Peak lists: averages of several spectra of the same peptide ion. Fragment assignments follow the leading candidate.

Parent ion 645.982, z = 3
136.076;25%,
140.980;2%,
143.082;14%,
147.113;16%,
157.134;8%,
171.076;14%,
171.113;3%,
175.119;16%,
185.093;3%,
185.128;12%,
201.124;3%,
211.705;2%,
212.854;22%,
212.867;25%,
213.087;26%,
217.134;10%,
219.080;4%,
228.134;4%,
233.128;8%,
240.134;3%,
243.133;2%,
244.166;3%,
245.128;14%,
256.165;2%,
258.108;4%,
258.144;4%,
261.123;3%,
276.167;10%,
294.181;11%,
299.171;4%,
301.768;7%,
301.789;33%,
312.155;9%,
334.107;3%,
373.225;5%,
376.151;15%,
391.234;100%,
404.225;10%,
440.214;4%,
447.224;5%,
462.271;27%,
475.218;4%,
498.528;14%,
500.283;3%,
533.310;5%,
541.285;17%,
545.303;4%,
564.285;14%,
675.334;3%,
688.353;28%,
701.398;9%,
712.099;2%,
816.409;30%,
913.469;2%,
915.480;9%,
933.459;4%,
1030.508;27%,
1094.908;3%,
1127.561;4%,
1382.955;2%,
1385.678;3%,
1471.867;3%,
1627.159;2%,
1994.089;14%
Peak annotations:
175.119,y1+ +R
276.167,y2+ +T
404.225,y3+ +Q
541.285,y4+ +H
688.353,y5+ +F
816.409,y6+ +Q
915.480,y7+ +V
1030.508,y8+ +D
1127.561,y9+ +P
564.285,y9++
185.128,b2+ +LA
157.134,a2+
312.155,int PDV
440.214,int PDVQ
136.076,immonium Y
Peptide: LAQERY[+47.9847]PDVQFHQTR
Est. probability: 99%
Monoisotopic mass: 1934.9235 Da | Protein match: Peptide chain release factor RF3 (prfC, P0A7I4) | Residues: 513-527

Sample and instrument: organism=Escherichia coli. Fragmentation method: HCD.